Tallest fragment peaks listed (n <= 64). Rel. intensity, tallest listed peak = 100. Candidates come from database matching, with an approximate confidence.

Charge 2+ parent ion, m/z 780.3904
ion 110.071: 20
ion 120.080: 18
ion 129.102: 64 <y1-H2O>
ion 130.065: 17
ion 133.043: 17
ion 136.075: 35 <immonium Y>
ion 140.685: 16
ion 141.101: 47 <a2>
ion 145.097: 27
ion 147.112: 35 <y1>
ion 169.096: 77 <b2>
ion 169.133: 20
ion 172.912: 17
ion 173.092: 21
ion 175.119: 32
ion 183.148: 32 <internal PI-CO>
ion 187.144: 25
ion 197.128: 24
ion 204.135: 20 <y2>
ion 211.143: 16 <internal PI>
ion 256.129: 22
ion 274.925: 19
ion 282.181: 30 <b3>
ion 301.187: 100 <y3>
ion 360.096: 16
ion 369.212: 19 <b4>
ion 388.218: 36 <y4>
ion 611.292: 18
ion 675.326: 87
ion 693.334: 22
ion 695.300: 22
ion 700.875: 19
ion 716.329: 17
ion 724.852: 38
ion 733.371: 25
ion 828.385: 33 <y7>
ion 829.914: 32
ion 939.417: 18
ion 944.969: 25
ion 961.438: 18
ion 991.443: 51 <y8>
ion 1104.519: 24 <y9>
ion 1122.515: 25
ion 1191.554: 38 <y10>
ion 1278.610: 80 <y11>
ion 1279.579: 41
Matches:
- APISSLYYNYSPGK | 99%
PTMs: none
Chemical formula: C73H106N16O22
Mass error: -0.3 ppm
Intensity explained: 51%
Bonds covered: 10 of 13
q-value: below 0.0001
Protein: DNA 3'-5' helicase IV (BATR1942_14680, A0ABN3ZG60)
Protein's organism: Bacillus atrophaeus
Observed mass: 1558.766 Da
Order not shown by the fragments: A1-P2, Y8-Y10

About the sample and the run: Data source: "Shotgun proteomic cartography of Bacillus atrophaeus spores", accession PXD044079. The sample was sourced from Bacillus atrophaeus ATCC 9372. Experimental condition: strain: ATCC 9372; material: spores; extract: SDS-PAGE single band, trypsin digest. The protease here was trypsin. The experiment used Q Exactive HF as its mass spectrometer.